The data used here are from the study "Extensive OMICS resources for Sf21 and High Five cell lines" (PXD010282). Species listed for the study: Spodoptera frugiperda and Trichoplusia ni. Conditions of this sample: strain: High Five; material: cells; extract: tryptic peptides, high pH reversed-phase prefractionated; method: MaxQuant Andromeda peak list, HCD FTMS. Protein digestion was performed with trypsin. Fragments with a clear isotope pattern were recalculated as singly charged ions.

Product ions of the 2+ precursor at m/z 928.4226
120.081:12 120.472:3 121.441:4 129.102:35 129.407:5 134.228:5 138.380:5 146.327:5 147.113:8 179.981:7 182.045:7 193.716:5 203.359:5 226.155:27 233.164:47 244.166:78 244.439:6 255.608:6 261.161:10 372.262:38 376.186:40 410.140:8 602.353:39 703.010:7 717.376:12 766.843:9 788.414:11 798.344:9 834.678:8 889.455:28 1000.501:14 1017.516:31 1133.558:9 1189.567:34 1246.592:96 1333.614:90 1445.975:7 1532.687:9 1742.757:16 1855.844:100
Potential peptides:
  IFDM(+15.99)SGGDQTADTEKPK [98%]
Modified residues: oxidation on M4 | Chemical formula: C77H122N20O31S | Theoretical neutral mass: 1854.8306 Da | Mass error: +0.0 ppm | Share of listed intensity explained: 88% | Backbone bonds with an ion: 14 of 16 | Taxon: Trichoplusia ni
Ion assignments:
m/z 120.08: imm F
m/z 129.10: y1-H2O
m/z 147.11: y1
m/z 226.16: y2-H2O
m/z 233.16: a2
m/z 244.17: y2
m/z 261.16: b2
m/z 372.26: y3
m/z 376.19: b3
m/z 410.14: int(FDM(+15.99))
m/z 602.35: y5
m/z 717.38: y6
m/z 788.41: y7
m/z 798.34: y15^2+
m/z 889.46: y8
m/z 1000.50: y9-NH3
m/z 1017.52: y9
m/z 1189.57: y11
m/z 1246.59: y12
m/z 1333.61: y13
m/z 1742.76: y16
m/z 1855.84: precursor